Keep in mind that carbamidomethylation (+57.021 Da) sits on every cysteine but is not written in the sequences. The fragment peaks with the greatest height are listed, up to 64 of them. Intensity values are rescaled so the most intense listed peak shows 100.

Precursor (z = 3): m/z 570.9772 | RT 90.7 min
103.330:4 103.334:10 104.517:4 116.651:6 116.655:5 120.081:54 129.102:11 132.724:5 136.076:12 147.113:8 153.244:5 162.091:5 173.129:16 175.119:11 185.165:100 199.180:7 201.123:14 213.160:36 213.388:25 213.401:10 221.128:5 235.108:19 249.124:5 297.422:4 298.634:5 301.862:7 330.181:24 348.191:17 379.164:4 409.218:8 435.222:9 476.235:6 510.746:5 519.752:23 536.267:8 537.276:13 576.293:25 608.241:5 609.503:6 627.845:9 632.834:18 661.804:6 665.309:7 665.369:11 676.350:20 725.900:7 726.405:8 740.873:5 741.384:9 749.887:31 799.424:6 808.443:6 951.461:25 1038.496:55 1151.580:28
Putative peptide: LVFSILSGNDKQSFR
Estimated confidence: high, 99%
Modified residues: none; Error: -0.2 ppm; Share of listed intensity explained: 72%; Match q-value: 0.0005; Precursor neutral mass: 1709.910 Da
Fragment annotation:
120.081 F immonium
173.129 SI-CO internal
175.119 y1
185.165 a2
201.123 SI internal
213.160 b2
235.108 FS internal
330.181 FSI-H2O internal
348.191 FSI internal
409.218 y3
476.235 y8²⁺
510.746 y9-H2O²⁺
519.752 y9²⁺
537.276 y4
576.293 y10²⁺
632.834 y11²⁺
665.369 y5
676.350 y12²⁺
740.873 y13-H2O²⁺
749.887 y13²⁺
799.424 y14²⁺
951.461 y8
1038.496 y9
1151.580 y10

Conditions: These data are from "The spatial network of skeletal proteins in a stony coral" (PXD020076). Sampled organism(s): Stylophora pistillata. Sample details: material: skeleton (cleaned skeletal powder); treatment: BS3 cross-linking; extract: EDTA-soluble skeletal organic matrix. Proteolysis: trypsin. Spectra were acquired on Q Exactive HF.